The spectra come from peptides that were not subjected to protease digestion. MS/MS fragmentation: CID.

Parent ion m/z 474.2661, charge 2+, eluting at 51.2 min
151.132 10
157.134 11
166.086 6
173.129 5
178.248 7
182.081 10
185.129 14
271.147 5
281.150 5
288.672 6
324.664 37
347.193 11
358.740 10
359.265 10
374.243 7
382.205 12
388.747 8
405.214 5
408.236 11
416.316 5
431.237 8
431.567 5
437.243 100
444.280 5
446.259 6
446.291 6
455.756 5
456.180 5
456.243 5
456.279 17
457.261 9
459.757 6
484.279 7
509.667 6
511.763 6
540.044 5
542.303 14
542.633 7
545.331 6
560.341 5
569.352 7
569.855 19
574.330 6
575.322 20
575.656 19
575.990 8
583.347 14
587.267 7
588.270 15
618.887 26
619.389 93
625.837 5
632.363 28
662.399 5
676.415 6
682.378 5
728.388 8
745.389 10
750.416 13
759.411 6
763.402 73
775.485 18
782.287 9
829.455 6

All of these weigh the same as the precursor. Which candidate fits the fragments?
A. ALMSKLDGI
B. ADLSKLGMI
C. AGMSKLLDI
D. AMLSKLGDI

A
b and y ions matched in the spectrum: 6 for A, 0 for B, 0 for C and 2 for D.

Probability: 99%
Marked peaks: 545.33: y5 | 632.36: y6 | 763.40: y7 | 382.21: y7^2+ | 185.13: b2 | 759.41: b7 | 745.39: y7-18 | 157.13: a2